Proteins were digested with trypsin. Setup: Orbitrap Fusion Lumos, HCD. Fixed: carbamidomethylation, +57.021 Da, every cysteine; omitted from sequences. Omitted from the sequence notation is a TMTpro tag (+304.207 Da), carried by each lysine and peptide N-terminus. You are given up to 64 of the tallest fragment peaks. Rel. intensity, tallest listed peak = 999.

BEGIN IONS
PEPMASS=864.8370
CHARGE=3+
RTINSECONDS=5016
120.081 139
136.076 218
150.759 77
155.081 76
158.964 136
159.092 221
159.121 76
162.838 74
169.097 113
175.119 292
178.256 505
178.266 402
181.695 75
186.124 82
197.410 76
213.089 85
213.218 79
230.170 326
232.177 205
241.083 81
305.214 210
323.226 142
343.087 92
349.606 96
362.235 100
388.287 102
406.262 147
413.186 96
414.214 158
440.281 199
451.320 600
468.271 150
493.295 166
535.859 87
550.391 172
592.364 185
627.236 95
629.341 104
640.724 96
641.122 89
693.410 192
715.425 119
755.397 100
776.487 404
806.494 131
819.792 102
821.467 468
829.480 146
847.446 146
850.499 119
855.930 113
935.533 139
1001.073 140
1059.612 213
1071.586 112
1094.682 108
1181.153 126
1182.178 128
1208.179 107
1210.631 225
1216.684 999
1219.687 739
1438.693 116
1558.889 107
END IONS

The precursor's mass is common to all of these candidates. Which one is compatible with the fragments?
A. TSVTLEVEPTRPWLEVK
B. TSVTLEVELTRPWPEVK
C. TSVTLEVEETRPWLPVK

Choose B, TSVTLEVELTRPWPEVK.

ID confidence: secure
Peak annotations: y1 +K 451.320 | y2 +V 550.391 | y4 +PE 776.487 | y6 +PW 1059.612 | y9++ +LTR 715.425 | y10 +E 1558.889 | y11++ +V 829.480 | y14++ +TLE 1001.073 | b1 +T 406.262 | b2 +S 493.295 | b3 +V 592.364 | b4 +T 693.410 | b5 +L 806.494 | b6 +E 935.533 | b16++ 1071.586 | immonium W 159.092 | tag ion 305.214